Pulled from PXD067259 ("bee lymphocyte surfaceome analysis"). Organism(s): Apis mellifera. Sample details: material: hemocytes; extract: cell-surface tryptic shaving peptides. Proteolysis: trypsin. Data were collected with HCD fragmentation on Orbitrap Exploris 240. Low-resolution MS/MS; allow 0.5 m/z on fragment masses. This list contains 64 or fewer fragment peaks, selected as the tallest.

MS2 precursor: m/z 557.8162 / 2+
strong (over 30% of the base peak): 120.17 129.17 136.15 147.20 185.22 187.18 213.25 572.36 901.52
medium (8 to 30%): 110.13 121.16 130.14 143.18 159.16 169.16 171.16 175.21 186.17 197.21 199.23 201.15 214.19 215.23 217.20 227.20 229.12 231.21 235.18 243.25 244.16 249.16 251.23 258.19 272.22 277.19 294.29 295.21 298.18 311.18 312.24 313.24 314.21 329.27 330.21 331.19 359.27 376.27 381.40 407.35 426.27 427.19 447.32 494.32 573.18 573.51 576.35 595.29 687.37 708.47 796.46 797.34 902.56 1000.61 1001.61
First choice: LTDQHLIFK
Probability: 99%
Could also be: nothing close
Modifications: none; Precursor error: -0.4 ppm; Bonds covered: 6 of 8; Protein match: FACT complex subunit SSRP1 (726058, A0A7M7FYU6); Taxon: Apis mellifera; Order not shown by the fragments: L1-T2, D3-Q4
Fragment assignments: {"Imm-H": 110.13, "Imm-F": 120.17, "y1-H2O": 129.17, "y1": 147.20, "a2": 187.18, "b2-H2O": 197.21, "b2": 215.23, "y2-NH3": 277.19, "y2": 294.29, "y5++": 329.27, "y3": 407.35, "b5": 595.29, "b6": 708.47}